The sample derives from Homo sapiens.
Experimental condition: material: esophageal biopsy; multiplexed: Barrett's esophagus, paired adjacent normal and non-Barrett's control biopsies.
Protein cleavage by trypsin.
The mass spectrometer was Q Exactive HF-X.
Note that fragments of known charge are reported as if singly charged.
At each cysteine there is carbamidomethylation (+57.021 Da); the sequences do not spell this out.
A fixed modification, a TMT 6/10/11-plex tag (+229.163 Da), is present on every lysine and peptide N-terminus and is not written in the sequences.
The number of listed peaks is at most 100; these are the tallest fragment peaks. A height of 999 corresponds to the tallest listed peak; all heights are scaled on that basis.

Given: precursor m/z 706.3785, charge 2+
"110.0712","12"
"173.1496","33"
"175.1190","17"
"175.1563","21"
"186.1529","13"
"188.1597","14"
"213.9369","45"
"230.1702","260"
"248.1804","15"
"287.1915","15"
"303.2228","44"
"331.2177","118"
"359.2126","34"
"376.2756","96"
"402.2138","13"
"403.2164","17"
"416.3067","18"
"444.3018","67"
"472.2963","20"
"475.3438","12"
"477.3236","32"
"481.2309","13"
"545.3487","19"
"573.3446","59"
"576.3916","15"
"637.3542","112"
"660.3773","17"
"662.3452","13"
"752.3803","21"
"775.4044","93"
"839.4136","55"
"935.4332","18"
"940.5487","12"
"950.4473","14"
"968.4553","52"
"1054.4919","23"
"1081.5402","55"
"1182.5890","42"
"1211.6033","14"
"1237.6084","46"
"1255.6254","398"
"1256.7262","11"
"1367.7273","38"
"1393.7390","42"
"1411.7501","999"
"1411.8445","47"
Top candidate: TLESDCTK
Estimated confidence: confident, 99%
Alternative assignments: n/a
Share of listed intensity explained: 68%
Backbone bonds with an ion: 7 of 7
Species: Homo sapiens
Observed mass: 1410.742 Da
Residues whose order the peaks leave open: none
Fragment assignments: y1 +K = 376.2756, y2 +T = 477.3236, y3 +C = 637.3542, y4 +D = 752.3803, y5 +S = 839.4136, y6 +E = 968.4553, y7 +L = 1081.5402, b1 +T = 331.2177, b2 +L = 444.3018, b3 +E = 573.3446, b4 +S = 660.3773, b5 +D = 775.4044, b6 +C = 935.4332, y6-H2O = 950.4473, a1 = 303.2228, a2 = 416.3067, a3 = 545.3487, precursor = 1411.7501, whole tag = 230.1702